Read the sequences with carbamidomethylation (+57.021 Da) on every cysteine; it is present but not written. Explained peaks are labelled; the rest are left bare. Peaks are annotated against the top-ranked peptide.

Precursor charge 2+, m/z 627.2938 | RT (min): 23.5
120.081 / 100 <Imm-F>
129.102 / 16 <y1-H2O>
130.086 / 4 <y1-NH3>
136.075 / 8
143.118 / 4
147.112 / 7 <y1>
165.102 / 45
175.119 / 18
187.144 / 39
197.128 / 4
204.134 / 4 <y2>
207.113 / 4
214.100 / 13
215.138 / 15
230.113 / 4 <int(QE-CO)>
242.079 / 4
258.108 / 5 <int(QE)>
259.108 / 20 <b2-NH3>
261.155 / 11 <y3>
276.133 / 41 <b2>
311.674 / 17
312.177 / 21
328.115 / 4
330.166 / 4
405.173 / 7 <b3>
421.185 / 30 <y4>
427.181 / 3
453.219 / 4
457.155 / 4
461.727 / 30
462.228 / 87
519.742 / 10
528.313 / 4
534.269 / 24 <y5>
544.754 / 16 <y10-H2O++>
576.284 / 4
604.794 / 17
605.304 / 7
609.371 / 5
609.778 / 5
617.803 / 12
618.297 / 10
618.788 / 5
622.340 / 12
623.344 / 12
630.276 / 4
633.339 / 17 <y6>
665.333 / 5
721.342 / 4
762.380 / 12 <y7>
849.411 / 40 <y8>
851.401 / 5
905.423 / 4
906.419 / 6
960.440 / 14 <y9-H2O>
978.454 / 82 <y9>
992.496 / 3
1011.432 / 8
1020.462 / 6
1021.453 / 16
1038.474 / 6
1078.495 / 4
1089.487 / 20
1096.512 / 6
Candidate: FQESEVLCGGK
Confidence in the match: 0.99
Elemental formula: C53H84N14O19S
Cleavages seen: 9 of 10
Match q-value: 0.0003
Order not shown by the fragments: F1-Q2

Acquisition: Digestion enzyme: trypsin. The technique used to fragment the peptides was HCD.